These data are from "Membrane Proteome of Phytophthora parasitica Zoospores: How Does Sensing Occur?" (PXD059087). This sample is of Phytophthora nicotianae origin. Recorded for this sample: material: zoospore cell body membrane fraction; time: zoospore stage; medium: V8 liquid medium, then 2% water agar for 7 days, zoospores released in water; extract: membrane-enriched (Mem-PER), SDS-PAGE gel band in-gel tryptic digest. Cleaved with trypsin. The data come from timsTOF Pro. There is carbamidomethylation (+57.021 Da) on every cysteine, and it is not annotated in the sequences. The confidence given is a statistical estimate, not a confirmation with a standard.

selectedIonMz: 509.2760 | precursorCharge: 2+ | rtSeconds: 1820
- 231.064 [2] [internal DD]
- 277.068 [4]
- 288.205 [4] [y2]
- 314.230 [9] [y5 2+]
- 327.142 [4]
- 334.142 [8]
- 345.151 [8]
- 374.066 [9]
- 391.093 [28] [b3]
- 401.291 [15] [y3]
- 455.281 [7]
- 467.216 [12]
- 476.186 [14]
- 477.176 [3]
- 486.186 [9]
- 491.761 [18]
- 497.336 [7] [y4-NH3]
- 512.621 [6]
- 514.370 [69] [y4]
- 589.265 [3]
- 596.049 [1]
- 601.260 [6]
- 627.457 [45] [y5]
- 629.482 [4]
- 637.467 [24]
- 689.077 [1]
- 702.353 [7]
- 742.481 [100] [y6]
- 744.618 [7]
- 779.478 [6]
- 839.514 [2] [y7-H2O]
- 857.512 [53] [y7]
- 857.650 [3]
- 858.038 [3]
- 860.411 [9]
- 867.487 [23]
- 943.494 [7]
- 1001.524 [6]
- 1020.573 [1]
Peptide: CDDLILLR
Reliability: near certain
Mods: only the fixed ones
Chemical formula: C43H76N12O14S
Monoisotopic mass: 1016.5325 Da
Share of listed intensity explained: 61%
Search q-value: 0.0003
Measured neutral mass: 1016.537 Da